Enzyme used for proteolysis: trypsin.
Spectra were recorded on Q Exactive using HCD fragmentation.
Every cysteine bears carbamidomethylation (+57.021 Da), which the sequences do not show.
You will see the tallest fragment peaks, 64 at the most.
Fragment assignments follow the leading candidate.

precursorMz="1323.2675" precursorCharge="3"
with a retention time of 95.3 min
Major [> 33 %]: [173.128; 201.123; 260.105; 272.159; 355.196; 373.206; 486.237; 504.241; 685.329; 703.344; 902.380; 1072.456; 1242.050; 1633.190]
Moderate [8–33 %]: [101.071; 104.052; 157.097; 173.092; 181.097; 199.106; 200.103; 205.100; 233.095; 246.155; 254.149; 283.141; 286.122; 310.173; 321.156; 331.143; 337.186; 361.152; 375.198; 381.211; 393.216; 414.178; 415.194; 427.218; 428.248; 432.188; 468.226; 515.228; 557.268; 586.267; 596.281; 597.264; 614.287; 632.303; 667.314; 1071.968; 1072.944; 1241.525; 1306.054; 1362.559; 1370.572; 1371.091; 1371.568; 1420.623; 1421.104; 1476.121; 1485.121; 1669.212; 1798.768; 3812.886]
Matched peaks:
246.155  y2 +AR
375.198  y3 +E
902.380  y8
1071.968  y20(2+)
1241.525  y23(2+) +PIE
1306.054  y24(2+) +E
1370.572  y25(2+) +E
201.123  b2 +TV
272.159  b3 +A
373.206  b4 +T
504.241  b5 +M
632.303  b6 +Q
703.344  b7 +A
1476.121  y27-NH3(2+)
254.149  b3-H2O
355.196  b4-H2O
486.237  b5-H2O
614.287  b6-H2O
685.329  b7-H2O
173.128  a2
173.092  internal AT
181.097  internal PT-H2O
199.106  internal PT
200.103  internal QA
205.100  internal TM-CO
233.095  internal TM
260.105  internal MQ
331.143  internal MQA
361.152  internal TMQ
427.218  internal PTVE
432.188  internal ATMQ
101.071  Imm-Q
104.052  Imm-M
Putative peptide: TVATMQAPTVEVEEPIEPEANEEAAGTRDPEGDEEAR (90%)
Calculated monoisotopic mass: 3966.7913 Da; Precursor error: -2.7 ppm; Bonds covered: 13 of 36; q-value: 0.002